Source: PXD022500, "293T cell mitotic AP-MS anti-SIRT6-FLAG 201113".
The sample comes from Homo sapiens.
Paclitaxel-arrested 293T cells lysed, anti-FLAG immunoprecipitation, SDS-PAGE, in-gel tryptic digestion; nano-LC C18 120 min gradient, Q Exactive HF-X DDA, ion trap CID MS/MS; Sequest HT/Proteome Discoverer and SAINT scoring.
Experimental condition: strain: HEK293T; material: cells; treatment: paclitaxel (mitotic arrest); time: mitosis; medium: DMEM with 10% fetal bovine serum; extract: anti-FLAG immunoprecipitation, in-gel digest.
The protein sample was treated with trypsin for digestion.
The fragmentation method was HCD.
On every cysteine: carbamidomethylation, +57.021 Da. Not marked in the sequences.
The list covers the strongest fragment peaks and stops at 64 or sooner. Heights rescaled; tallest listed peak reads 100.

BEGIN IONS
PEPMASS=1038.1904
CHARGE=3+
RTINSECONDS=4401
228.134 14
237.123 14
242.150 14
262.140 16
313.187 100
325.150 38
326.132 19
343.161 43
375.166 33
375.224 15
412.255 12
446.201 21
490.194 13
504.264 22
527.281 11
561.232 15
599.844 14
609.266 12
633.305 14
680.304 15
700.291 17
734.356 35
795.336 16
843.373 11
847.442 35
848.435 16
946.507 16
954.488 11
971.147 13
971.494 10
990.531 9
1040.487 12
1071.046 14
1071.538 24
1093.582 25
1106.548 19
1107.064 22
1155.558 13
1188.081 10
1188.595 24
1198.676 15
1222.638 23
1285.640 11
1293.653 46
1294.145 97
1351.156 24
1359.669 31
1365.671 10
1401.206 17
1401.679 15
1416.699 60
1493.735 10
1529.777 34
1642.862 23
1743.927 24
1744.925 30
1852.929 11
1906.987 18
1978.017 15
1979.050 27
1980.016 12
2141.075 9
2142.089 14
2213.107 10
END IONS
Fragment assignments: 262.140 is y2 | 375.224 is y3 | 504.264 is y4 | 633.305 is y5 | 734.356 is y6 | 847.442 is y7 | 946.507 is y8 | 1093.582 is y9 | 1222.638 is y10 | 1359.669 is y11 | 1416.699 is y12 | 1529.777 is y13 | 1642.862 is y14 | 1743.927 is y15 | 1906.987 is y16 | 1978.017 is y17 | 2141.075 is y18 | 1071.046 is y18^2 | 1106.548 is y19^2 | 1188.081 is y20^2 | 1293.653 is y22^2 | 1351.156 is y23^2 | 313.187 is b3 | 412.255 is b4 | 527.281 is b5 | 228.134 is QV internal | 242.150 is IQ internal | 343.161 is QVD internal | 375.166 is PNY internal | 446.201 is PNYA internal | 490.194 is DPNY internal | 609.266 is PNYAY internal | 680.304 is PNYAYA internal | 1071.538 is y18^2+i | 1294.145 is y22^2+i | 1744.925 is y15+i | 2142.089 is y18+i
Candidate: AIQVDPNYAYAYTLLGHEFVLTEELDK
Probability correct: 99%
Mods: none
Chemical formula: C144H214N32O45
Monoisotopic mass: 3111.5441 Da
Error: +1.7 ppm
Intensity explained: 70%
Protein: Cell division cycle protein 27 homolog (CDC27, P30260)
Position in protein: 593-619
Species: Homo sapiens
Neutral mass: 3111.549 Da
Stretches of unproven order: A1-Q3, P6-N7, D26-K27